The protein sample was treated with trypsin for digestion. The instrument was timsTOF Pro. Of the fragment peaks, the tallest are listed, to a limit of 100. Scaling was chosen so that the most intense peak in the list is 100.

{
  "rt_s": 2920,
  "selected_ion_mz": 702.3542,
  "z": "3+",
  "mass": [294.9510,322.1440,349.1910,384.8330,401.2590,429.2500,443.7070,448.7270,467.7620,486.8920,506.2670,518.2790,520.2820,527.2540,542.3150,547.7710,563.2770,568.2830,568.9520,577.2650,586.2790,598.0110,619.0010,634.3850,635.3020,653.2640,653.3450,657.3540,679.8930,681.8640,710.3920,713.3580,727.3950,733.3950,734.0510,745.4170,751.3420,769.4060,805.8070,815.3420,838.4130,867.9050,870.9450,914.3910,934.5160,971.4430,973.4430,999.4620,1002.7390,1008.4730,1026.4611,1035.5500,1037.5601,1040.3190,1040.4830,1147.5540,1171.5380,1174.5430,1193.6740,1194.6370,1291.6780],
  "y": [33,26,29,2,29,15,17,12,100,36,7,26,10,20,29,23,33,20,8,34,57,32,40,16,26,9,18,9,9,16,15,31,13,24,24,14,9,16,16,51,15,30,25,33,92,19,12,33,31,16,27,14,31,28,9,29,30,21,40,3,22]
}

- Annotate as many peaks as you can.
  349.1910 [b3] | 429.2500 [internal PALF] | 467.7620 [y8²⁺] | 506.2670 [y4] | 518.2790 [y9²⁺] | 577.2650 [b11-H2O²⁺] | 586.2790 [b11²⁺] | 653.3450 [y5] | 727.3950 [y13²⁺] | 815.3420 [b7] | 914.3910 [b8] | 934.5160 [y8] | 971.4430 [b9] | 1035.5500 [y9] | 1171.5380 [b11]

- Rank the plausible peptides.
  * YKGDGMYVGVTPALFIN(+0.98)MK	high

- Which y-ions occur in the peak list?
  y4, y5, y8, y9 and y13.

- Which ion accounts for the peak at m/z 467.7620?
  The annotation at m/z 467.7620 is y8²⁺, which stands for the last 8 residues (PALFINMK), charge 2+.

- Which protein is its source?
  Outer membrane protein beta-barrel domain-containing protein (SAMN05444388_101417, O30488), residues 131 to 149.